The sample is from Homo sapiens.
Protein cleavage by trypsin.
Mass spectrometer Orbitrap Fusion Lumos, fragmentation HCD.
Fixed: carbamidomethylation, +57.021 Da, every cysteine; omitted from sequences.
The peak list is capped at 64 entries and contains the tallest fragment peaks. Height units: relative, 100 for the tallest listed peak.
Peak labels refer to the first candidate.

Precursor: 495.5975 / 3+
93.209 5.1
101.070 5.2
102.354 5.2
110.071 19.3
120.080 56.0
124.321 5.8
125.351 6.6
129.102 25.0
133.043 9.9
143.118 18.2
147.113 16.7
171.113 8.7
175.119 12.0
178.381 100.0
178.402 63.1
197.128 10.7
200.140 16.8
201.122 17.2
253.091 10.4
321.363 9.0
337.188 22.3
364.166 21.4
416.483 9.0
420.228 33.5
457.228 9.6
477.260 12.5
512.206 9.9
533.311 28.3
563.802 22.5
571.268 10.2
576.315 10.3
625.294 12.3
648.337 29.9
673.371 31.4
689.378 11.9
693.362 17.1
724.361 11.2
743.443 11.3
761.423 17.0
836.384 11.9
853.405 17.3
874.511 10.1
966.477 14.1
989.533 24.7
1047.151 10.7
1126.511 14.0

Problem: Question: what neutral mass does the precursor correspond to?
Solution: 1483.771 Da. Working: subtract the proton mass 1.00728 from the m/z, then multiply by 3.

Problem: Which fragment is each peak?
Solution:
147.113 y(1) +K
420.228 y(3) +CL
533.311 y(4) +I
648.337 y(5) +D
761.423 y(6) +L
874.511 y(7) +L
989.533 y(8) +D
563.802 y(9)²⁺ +H
693.362 y(12)²⁺ +GTT
724.361 b(7)
129.102 a(2)
457.228 internal DLLD
110.071 H immonium
133.043 C(cam) immonium

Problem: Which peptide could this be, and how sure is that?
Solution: VGTTHDLLDICLK
Probability correct: 0.99

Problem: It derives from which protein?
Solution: Bleomycin hydrolase (BLMH, Q13867), residues 30 to 42.

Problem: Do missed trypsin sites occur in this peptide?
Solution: No, none.

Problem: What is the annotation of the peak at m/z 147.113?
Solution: m/z 147.113 is assigned as y(1), that is, the last residue (K), charge 1+.

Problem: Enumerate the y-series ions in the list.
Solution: y1, y3, y4, y5, y6, y7, y8, y9 and y12.